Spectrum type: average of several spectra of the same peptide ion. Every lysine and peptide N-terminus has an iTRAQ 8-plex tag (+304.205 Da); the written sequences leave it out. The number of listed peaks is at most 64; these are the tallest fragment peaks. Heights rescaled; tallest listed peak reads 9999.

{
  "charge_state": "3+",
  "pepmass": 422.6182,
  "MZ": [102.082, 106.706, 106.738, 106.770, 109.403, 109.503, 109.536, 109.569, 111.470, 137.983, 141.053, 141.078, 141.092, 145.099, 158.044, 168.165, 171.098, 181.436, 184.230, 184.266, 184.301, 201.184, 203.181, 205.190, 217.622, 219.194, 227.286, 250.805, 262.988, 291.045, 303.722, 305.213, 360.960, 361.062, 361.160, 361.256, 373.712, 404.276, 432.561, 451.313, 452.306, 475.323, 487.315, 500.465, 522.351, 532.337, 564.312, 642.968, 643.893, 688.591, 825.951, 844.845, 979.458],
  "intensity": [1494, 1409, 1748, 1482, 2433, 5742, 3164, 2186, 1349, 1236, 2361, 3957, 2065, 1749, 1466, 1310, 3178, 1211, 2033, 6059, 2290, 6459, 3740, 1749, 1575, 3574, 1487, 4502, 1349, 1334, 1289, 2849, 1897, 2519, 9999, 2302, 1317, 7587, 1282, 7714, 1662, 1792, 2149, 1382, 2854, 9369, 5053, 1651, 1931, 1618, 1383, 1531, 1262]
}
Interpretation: VAGVIAK
Confidence: 0.65
Could also be: VAGIVAK (0.15); none of these (0.20)
Fragment ions for the leading candidate: 305.213 intact tag | 404.276 b1 | 451.313 y1 | 475.323 b2 | 522.351 y2 | 532.337 b3

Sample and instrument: The sample under study is from Arabidopsis thaliana. Fragment ions were generated by HCD.